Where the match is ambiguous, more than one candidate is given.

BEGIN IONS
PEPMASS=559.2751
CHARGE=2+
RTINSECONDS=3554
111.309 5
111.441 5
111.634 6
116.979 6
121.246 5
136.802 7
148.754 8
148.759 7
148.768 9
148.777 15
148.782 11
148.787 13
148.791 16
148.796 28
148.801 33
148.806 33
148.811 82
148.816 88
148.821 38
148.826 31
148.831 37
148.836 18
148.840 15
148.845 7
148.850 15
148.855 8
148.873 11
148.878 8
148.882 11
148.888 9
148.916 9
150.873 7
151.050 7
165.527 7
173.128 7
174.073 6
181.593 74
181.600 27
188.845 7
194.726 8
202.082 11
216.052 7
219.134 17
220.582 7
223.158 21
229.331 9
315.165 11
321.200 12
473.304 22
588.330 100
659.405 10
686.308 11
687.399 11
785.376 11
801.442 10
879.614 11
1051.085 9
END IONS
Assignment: [TMTpro]-S[Phospho]VDVNSL - firm, 98%
Monoisotopic mass: 1116.5389 Da; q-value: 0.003; Protein's organism: Mus musculus; Observed mass: 1116.536 Da; Residues the ladder does not order: S1-D3, S6-L7
Explained peaks: 219.134 y2; 686.308 b3; 785.376 b4; 315.165 y3-H2O; 473.304 b2-H3PO4; 588.330 b3-H3PO4; 687.399 b4-H3PO4; 801.442 b5-H3PO4

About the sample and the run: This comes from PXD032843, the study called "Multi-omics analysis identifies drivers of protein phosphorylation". Organism: Mus musculus. The proteins were cleaved with trypsin. Tandem mass spectra were obtained by HCD.